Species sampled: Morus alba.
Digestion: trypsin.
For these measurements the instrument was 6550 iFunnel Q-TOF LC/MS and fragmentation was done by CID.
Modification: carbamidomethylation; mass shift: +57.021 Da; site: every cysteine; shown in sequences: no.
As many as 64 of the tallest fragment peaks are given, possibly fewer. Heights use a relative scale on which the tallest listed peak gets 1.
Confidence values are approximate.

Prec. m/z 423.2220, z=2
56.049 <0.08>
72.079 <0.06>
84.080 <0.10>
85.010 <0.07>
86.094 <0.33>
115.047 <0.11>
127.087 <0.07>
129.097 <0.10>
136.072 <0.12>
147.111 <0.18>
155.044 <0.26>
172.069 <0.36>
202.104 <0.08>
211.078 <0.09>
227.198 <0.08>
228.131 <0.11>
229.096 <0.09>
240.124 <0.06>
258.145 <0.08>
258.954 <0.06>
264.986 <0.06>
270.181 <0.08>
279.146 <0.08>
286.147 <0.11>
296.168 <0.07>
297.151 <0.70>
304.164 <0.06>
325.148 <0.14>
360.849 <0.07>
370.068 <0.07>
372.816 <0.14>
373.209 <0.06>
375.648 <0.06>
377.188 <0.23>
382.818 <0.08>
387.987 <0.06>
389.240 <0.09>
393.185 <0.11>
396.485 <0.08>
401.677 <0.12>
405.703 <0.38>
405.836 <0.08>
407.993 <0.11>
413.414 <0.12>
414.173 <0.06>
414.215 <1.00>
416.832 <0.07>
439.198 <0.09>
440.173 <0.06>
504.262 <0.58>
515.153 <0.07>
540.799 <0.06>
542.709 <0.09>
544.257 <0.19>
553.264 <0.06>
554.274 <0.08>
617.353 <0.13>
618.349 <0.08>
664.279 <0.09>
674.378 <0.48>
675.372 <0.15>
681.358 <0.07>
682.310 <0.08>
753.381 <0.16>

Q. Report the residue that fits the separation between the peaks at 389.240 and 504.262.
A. The residue matching the gap of 115.022 is aspartate (D), residue mass 115.027.

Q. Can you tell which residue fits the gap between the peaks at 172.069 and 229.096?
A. The gap is 57.027, which matches glycine (G), residue mass 57.021.

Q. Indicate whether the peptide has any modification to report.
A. The answer is no.

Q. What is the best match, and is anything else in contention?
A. GNGLDLEK - firm, 98%

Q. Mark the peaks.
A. {"y1": 147.111, "y3": 389.240, "y4": 504.262, "y5": 617.353, "y6": 674.378, "b2": 172.069, "b3": 229.096, "y2-H2O": 258.145, "b2-NH3": 155.044, "b4-NH3": 325.148, "b5-H2O": 439.198, "b5-NH3": 440.173, "b6-NH3": 553.264, "b7-NH3": 682.310, "precursor-H2O^2+": 414.215, "Imm-K-NH3": 84.080, "Imm-L/I": 86.094}

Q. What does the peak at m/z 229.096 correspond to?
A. The peak at m/z 229.096 is b3: the first 3 residues (GNG), charge 1+.